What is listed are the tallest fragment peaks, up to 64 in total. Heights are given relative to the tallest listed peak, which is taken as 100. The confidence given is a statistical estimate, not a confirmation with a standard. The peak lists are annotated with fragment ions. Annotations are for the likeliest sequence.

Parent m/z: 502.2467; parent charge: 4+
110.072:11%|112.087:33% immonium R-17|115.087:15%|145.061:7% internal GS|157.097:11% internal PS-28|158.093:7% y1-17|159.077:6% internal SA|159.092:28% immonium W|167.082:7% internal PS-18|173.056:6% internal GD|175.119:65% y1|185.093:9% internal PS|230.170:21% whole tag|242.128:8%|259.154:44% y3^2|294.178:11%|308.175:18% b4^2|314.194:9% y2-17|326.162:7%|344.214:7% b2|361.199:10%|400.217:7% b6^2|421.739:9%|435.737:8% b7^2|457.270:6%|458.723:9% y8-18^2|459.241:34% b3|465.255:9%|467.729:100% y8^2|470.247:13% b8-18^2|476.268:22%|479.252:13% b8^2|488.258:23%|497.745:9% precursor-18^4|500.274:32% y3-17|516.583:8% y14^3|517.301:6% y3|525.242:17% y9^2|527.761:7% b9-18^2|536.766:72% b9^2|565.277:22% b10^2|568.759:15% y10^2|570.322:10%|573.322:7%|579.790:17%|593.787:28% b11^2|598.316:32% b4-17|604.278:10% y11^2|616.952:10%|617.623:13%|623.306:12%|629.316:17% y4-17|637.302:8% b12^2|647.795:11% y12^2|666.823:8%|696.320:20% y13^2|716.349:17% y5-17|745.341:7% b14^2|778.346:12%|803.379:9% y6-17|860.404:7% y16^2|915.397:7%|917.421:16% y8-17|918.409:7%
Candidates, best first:
* [TMT6plex]-GGDRPSASN[Deamidated]GGSSEWRR [99%]
Chemical formula: C78[13C]4H129N28[15N]O30
Theoretical neutral mass: 2004.9565 Da
Error: +0.6 ppm
Share of listed intensity explained: 78%
Bonds covered: 14 of 16
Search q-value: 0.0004
Order taken from the database: S13-E14, W15-R16

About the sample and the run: Organism(s): Drosophila melanogaster. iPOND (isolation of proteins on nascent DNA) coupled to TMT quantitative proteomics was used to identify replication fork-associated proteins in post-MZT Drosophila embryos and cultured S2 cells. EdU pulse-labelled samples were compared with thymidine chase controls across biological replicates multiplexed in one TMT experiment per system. Conditions of this sample: extract: iPOND streptavidin pull-down of EdU-labelled nascent chromatin; multiplexed conditions: EdU pulse and thymidine chase replicates. Digestion enzyme: trypsin. Method used for fragmentation: HCD.